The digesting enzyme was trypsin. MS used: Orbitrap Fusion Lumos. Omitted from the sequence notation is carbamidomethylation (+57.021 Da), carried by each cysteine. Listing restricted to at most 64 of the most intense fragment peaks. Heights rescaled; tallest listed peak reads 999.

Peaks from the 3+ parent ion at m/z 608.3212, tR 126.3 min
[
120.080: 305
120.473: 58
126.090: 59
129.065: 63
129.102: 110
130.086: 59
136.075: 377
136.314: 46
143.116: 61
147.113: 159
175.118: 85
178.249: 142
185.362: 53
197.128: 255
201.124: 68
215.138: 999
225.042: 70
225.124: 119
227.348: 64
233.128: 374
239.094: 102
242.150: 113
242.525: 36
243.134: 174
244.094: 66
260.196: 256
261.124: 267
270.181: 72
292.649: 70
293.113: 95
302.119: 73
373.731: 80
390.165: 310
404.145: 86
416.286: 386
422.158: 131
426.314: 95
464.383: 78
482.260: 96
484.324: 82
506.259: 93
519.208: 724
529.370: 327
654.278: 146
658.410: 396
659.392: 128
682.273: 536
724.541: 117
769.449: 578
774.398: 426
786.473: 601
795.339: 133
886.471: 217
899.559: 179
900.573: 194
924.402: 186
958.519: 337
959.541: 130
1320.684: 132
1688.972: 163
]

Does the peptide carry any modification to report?
Modifications to report: none.

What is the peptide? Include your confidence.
{"EIPYEEYLQEIGVLK": "99%"}

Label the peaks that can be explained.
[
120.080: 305 [?]
120.473: 58 [?]
126.090: 59 [?]
129.065: 63 [?]
129.102: 110 [y1-H2O]
130.086: 59 [y1-NH3]
136.075: 377 [imm(Y)]
136.314: 46 [?]
143.116: 61 [?]
147.113: 159 [y1]
175.118: 85 [?]
178.249: 142 [?]
185.362: 53 [?]
197.128: 255 [?]
201.124: 68 [?]
215.138: 999 [a2]
225.042: 70 [?]
225.124: 119 [b2-H2O]
227.348: 64 [?]
233.128: 374 [internal PY-CO]
239.094: 102 [?]
242.150: 113 [internal LQ]
242.525: 36 [?]
243.134: 174 [b2]
244.094: 66 [?]
260.196: 256 [y2]
261.124: 267 [internal PY]
270.181: 72 [internal IGV]
292.649: 70 [?]
293.113: 95 [internal YE]
302.119: 73 [?]
373.731: 80 [?]
390.165: 310 [internal PYE]
404.145: 86 [internal YEE-H2O]
416.286: 386 [y4]
422.158: 131 [internal YEE]
426.314: 95 [?]
464.383: 78 [?]
482.260: 96 [?]
484.324: 82 [?]
506.259: 93 [?]
519.208: 724 [internal PYEE]
529.370: 327 [y5]
654.278: 146 [?]
658.410: 396 [y6]
659.392: 128 [?]
682.273: 536 [internal PYEEY]
724.541: 117 [?]
769.449: 578 [y7-NH3]
774.398: 426 [?]
786.473: 601 [y7]
795.339: 133 [?]
886.471: 217 [?]
899.559: 179 [y8]
900.573: 194 [?]
924.402: 186 [b7]
958.519: 337 [?]
959.541: 130 [?]
1320.684: 132 [y11]
1688.972: 163 [?]
]

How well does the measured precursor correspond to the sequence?
Using the theoretical m/z of 608.3206, one obtains an error of +1.0 ppm.